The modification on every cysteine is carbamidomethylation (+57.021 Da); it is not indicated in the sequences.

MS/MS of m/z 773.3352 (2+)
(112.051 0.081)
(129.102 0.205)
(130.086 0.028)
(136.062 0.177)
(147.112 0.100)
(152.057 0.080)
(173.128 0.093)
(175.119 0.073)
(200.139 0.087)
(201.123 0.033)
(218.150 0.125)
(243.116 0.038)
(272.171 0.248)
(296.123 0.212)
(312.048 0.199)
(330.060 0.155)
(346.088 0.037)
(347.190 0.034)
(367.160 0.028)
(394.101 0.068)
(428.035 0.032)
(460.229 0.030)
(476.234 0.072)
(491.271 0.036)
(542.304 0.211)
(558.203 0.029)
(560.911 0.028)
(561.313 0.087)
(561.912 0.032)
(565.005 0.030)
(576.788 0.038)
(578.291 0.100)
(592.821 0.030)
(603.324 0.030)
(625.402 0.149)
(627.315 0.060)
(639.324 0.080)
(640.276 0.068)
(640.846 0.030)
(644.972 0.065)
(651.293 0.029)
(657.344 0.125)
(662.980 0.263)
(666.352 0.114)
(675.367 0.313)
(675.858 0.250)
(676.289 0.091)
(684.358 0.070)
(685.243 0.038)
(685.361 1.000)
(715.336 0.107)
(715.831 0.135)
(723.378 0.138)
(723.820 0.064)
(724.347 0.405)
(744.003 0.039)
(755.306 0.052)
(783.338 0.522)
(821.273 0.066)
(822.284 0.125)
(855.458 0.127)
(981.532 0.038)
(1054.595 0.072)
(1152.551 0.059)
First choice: S(+79.97)PEAKT(+79.97)PAKEEAK
How sure: very strong
PTMs: phosphorylation on S1 and phosphorylation on T6
Molecular formula: C59H102N16O28P2
Calculated monoisotopic mass: 1544.6525 Da
Precursor error: +2.2 ppm
Matched intensity: 26%
Order not fixed by the main ion series: S1-E3, A4-P7, A8-K9
Peak identities:
(112.051 0.081) [?]
(129.102 0.205) [y1-H2O]
(130.086 0.028) [y1-NH3]
(136.062 0.177) [?]
(147.112 0.100) [y1]
(152.057 0.080) [?]
(173.128 0.093) [?]
(175.119 0.073) [?]
(200.139 0.087) [y2-H2O]
(201.123 0.033) [y2-NH3]
(218.150 0.125) [y2]
(243.116 0.038) [?]
(272.171 0.248) [?]
(296.123 0.212) [b3-H3PO4]
(312.048 0.199) [?]
(330.060 0.155) [?]
(346.088 0.037) [?]
(347.190 0.034) [y3]
(367.160 0.028) [b4-H3PO4]
(394.101 0.068) [b3]
(428.035 0.032) [?]
(460.229 0.030) [?]
(476.234 0.072) [y4]
(491.271 0.036) [?]
(542.304 0.211) [?]
(558.203 0.029) [?]
(560.911 0.028) [?]
(561.313 0.087) [?]
(561.912 0.032) [?]
(565.005 0.030) [?]
(576.788 0.038) [y10^2]
(578.291 0.100) [?]
(592.821 0.030) [?]
(603.324 0.030) [?]
(625.402 0.149) [?]
(627.315 0.060) [?]
(639.324 0.080) [?]
(640.276 0.068) [?]
(640.846 0.030) [y12-H3PO4^2]
(644.972 0.065) [?]
(651.293 0.029) [b12-H3PO4^2]
(657.344 0.125) [?]
(662.980 0.263) [?]
(666.352 0.114) [?]
(675.367 0.313) [y6]
(675.858 0.250) [?]
(676.289 0.091) [?]
(684.358 0.070) [?]
(685.243 0.038) [?]
(685.361 1.000) [?]
(715.336 0.107) [?]
(715.831 0.135) [?]
(723.378 0.138) [?]
(723.820 0.064) [?]
(724.347 0.405) [prec-H3PO4^2]
(744.003 0.039) [?]
(755.306 0.052) [?]
(783.338 0.522) [?]
(821.273 0.066) [?]
(822.284 0.125) [?]
(855.458 0.127) [y8-H3PO4]
(981.532 0.038) [?]
(1054.595 0.072) [y10-H3PO4]
(1152.551 0.059) [?]

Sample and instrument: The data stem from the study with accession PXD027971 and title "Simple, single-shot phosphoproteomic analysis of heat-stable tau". Organisms in this study: Macaca mulatta and Rattus norvegicus. Digest: trypsin. Measurements were performed with Q Exactive as the instrument.